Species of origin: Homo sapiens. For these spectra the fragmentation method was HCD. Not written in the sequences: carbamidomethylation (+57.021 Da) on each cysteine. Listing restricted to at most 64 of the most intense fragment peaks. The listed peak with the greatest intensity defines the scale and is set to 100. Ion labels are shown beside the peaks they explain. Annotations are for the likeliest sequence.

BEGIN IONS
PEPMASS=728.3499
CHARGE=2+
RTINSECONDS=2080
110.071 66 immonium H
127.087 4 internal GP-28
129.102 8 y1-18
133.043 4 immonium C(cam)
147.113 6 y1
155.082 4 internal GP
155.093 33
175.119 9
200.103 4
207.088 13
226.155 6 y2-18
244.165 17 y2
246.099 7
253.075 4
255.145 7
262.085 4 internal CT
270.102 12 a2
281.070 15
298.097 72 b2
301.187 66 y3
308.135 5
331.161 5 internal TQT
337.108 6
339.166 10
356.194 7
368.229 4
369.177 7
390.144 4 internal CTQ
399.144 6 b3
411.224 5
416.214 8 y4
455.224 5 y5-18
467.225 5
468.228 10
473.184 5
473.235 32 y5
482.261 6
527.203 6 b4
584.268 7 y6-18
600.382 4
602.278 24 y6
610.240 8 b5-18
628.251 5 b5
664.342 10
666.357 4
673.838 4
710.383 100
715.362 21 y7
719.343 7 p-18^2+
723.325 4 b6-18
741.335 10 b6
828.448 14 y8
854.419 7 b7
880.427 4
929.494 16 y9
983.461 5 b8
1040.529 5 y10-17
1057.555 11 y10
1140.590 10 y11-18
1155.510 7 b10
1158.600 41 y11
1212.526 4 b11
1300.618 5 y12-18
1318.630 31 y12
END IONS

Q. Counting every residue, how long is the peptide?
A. Its length is 13 residues.

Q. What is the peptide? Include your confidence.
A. HCTQTLLEGDGPK, probability 99%

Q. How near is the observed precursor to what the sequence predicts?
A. The expected m/z is 728.3485, making the error +2.0 ppm.